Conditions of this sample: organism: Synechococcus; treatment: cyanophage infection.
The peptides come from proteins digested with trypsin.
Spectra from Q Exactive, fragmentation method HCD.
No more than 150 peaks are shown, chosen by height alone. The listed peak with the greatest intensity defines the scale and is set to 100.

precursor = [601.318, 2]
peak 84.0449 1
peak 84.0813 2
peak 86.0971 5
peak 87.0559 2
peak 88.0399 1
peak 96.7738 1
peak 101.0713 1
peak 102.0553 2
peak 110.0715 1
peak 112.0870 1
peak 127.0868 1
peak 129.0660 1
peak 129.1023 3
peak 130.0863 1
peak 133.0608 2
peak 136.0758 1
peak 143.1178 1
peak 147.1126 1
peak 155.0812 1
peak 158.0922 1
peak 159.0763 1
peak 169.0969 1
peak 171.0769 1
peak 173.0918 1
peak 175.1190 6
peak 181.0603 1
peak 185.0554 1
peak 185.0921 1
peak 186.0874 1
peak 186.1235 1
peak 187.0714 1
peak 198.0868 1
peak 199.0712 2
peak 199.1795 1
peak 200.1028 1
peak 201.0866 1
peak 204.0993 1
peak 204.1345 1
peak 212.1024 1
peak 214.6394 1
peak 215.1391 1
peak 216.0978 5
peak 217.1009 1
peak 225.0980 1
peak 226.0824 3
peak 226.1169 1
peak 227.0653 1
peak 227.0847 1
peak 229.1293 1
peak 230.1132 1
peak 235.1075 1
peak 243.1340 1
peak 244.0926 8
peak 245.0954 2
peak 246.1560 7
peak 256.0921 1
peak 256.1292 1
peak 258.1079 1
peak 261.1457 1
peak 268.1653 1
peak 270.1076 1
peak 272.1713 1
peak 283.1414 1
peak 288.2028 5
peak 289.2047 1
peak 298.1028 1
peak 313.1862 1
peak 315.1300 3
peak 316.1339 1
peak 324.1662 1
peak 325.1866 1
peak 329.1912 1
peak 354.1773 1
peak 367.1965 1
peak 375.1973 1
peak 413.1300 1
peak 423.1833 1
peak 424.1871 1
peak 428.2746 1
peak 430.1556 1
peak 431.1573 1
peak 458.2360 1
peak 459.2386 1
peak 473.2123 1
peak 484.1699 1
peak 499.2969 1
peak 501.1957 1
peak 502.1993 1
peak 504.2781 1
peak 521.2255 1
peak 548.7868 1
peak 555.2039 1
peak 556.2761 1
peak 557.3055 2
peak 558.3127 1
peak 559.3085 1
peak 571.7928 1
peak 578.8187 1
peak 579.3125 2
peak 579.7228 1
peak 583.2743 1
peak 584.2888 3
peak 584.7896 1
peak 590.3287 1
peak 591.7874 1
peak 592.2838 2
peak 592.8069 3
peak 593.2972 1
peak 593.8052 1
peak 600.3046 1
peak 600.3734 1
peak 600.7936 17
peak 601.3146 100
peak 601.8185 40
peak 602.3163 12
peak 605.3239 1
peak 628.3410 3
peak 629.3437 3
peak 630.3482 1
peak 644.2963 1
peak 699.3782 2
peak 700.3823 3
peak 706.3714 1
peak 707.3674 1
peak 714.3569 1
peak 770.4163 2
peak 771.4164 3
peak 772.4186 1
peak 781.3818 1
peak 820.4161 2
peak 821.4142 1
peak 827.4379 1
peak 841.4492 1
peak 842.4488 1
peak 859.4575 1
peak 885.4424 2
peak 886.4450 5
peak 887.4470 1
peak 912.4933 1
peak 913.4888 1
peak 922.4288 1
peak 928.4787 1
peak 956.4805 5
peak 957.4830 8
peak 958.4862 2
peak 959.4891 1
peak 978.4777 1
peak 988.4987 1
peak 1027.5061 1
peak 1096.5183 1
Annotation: 175.1190 y1 +R, 246.1560 y2 +A, 375.1973 y3 +E, 859.4575 y8, 988.4987 y9 +E, 714.3569 b6, 827.4379 b7 +L, 956.4805 b8 +E, 1027.5061 b9 +A, 158.0922 y1-NH3, 229.1293 y2-NH3, 841.4492 y8-H2O, 842.4488 y8-NH3, 928.4787 a8, 592.8069 p-NH3++, 601.3146 p++, 84.0449 imm. E-H2O, 86.0971 imm. L/I, 87.0559 imm. N, 102.0553 imm. E, 112.0870 imm. R-NH3, 601.8185 p++ M+1, 602.3163 p++ M+2
Leading candidate: (cam)-RESNAVLEAR (prob. 60%) or RE(cam)SNAVLEAR (prob. 10%) or something unlisted (prob. 30%)